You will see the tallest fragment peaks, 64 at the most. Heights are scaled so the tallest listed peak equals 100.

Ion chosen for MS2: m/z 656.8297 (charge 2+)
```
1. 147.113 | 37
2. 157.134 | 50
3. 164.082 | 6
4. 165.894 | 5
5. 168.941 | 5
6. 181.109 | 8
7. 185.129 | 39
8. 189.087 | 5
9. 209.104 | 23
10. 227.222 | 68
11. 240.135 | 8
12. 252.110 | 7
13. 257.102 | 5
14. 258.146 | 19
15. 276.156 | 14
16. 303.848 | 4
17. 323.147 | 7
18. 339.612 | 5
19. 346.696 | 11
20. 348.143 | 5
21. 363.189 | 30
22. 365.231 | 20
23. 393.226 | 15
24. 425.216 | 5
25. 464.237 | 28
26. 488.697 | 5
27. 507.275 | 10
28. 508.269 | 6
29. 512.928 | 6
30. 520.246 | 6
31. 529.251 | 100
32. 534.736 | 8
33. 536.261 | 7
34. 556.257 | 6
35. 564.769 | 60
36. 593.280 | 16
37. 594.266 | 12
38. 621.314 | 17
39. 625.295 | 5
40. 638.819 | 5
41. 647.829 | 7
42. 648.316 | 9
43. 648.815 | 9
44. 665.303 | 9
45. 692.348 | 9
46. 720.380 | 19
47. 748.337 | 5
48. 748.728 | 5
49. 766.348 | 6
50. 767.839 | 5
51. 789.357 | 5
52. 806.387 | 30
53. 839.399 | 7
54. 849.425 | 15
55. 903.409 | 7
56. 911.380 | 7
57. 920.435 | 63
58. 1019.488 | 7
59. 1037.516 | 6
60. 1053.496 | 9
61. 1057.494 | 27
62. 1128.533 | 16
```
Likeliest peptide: ALAHNNVETSEK
Confidence: 99%
Mods: none
Formula: C54H89N17O21
Theoretical neutral mass: 1311.6419 Da
Precursor mass error: +2.2 ppm
Share of listed intensity explained: 75%
Peak assignments:
- 529.251: y(9)(2+)
- 920.435: y(8)
- 564.769: y(10)(2+)
- 157.134: a(2)
- 185.129: b(2)
- 147.113: y(1)
- 806.387: y(7)
- 363.189: y(3)
- 464.237: y(4)
- 1057.494: y(9)
- 209.104: internal AH
- 365.231: a(4)
- 258.146: y(2)-H2O
- 720.380: b(7)
- 621.314: b(6)
- 593.280: y(5)
- 1128.533: y(10)
- 849.425: b(8)
- 393.226: b(4)
- 276.156: y(2)
- 692.348: y(6)
- 648.815: precursor-NH3(2+)+i
- 648.316: precursor-NH3(2+)
- 181.109: internal AH-CO
- 252.110: internal HN
- 903.409: y(8)-NH3
- 323.147: internal AHN
- 647.829: precursor-H2O(2+)
- 1019.488: b(10)-H2O
- 556.257: y(10)-NH3(2+)
- 520.246: y(9)-H2O(2+)
- 425.216: b(8)(2+)
- 189.087: internal TS

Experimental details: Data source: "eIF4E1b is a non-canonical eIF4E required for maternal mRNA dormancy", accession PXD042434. The sample originates from Danio rerio. The study asks how the germline-specific cap-binding protein eIF4E1b stores and represses maternal mRNAs in zebrafish. Interaction partners were identified by anti-GFP immunoprecipitation with mass spectrometry from oocytes and embryos expressing GFP-tagged eIF4E1b or eIF4E1c, with wild-type lysates as bead controls. TMT proteomics of embryo stages and proteomics of mutant gonads were also performed. Digestion was done with trypsin. Fragmentation was done with HCD.